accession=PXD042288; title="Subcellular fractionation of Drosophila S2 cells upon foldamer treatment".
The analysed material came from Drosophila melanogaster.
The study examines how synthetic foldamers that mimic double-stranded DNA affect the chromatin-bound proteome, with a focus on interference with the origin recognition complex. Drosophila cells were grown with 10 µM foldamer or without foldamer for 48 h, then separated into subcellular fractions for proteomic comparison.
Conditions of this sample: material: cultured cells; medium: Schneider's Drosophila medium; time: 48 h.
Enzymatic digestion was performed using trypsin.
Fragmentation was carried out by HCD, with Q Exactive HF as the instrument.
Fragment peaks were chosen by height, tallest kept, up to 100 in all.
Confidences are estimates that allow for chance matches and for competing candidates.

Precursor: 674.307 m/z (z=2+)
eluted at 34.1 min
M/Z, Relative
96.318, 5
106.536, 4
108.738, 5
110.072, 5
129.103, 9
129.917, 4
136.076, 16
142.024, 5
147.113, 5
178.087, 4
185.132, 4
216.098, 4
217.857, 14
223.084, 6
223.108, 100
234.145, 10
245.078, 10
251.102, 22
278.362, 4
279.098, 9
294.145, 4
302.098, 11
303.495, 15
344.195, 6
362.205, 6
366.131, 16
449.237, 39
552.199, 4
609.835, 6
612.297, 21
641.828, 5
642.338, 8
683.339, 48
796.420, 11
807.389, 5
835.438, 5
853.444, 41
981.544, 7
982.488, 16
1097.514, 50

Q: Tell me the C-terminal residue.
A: Lysine, written K.

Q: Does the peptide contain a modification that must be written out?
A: None.

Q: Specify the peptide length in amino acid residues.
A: It contains 12 residues.

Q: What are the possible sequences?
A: SYDEGLAYSQSK
Confidence: high
Other possibilities: none

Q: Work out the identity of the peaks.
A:
129.103 → y1-H2O
136.076 → imm Y
147.113 → y1
216.098 → internal SQ
223.108 → a2
234.145 → y2
245.078 → internal DE
251.102 → b2
279.098 → internal YD
302.098 → internal DEG
344.195 → y3-H2O
362.205 → y3
366.131 → b3
449.237 → y4
552.199 → b5
612.297 → y5
683.339 → y6
796.420 → y7
835.438 → y8-H2O
853.444 → y8
982.488 → y9
1097.514 → y10

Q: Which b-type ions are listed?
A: b2, b3 and b5.

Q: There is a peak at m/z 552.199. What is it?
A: Peak m/z 552.199 -> b5: the first 5 residues (SYDEG), charge 1+.